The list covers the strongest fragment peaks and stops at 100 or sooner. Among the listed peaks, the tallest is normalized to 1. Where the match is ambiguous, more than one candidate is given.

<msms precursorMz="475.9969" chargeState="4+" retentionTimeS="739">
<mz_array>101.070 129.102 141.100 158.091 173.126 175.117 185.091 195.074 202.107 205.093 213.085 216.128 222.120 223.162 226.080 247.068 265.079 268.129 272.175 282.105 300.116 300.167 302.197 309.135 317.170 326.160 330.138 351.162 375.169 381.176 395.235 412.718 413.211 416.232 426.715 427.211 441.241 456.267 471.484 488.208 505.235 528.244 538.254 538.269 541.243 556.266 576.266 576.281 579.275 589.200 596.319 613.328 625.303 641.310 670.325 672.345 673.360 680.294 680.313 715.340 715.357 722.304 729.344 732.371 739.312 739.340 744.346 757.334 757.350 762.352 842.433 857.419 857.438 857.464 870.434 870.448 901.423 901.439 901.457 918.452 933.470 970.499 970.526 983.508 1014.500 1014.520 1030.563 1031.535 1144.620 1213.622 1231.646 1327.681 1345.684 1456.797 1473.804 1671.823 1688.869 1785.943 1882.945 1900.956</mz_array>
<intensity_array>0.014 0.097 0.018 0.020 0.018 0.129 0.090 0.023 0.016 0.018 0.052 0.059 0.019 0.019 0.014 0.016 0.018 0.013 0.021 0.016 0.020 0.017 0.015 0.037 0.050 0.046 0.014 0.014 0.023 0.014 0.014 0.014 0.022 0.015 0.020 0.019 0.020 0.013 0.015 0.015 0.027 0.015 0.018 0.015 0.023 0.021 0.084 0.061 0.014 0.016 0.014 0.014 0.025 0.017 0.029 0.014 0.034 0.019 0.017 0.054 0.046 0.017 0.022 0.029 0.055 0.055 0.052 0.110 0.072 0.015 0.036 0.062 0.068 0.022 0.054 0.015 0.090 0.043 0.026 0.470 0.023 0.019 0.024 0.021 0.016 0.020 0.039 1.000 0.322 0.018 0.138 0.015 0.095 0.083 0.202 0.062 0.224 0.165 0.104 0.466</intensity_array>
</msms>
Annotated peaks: 175.117 y1, 505.235 y4, 576.281 y5, 732.371 y6, 918.452 y7, 1031.535 y8, 1144.620 y9, 1231.646 y10, 1345.684 y11, 673.360 y11²⁺, 1688.869 y14, 1785.943 y15, 213.085 b2, 300.116 b3, 556.266 b5, 670.325 b6, 757.350 b7, 870.434 b8, 983.508 b9, 158.091 y1-NH3, 488.208 y4-NH3, 715.340 y6-NH3, 901.423 y7-NH3, 1014.520 y8-NH3, 1213.622 y10-H2O, 1327.681 y11-H2O, 1671.823 y14-NH3, 195.074 b2-H2O, 282.105 b3-H2O, 538.269 b5-H2O, 739.340 b7-H2O, 426.715 b8-H2O²⁺, 427.211 b8-NH3²⁺, 185.091 a2, 842.433 a8, 471.484 prec-H2O⁴⁺, 1900.956 prec, 272.175 int LW-CO, 300.167 int LW, 330.138 int QNS, 441.241 int PSKQ, 456.267 int LWR, 101.070 Imm-Q
First choice: DPSKQNSLLWRANTDR (confidence 0.99)
Modifications: none
Elemental formula: C80H129N27O27
Share of listed intensity explained: 68%
Backbone bonds with an ion: 12 of 15
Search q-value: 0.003
Organism: Homo sapiens
Precursor neutral mass: 1899.958 Da

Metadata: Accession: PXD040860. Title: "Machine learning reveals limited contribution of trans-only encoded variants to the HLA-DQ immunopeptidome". Sampled organism(s): Homo sapiens. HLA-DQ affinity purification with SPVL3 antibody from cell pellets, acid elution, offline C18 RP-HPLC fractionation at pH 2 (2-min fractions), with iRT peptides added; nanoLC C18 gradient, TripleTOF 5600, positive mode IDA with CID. Sample conditions: run type: fraction series; strain: IHW09084; material: HLA-homozygous B lymphoblastoid cells; medium: RPMI with 15% fetal bovine serum and sodium pyruvate; extract: HLA-DQ-bound peptides (SPVL3 antibody affinity eluate); fraction: RP-HPLC fraction 18. Proteolytic digestion was not part of the sample preparation. The instrument in this experiment was TripleTOF 5600.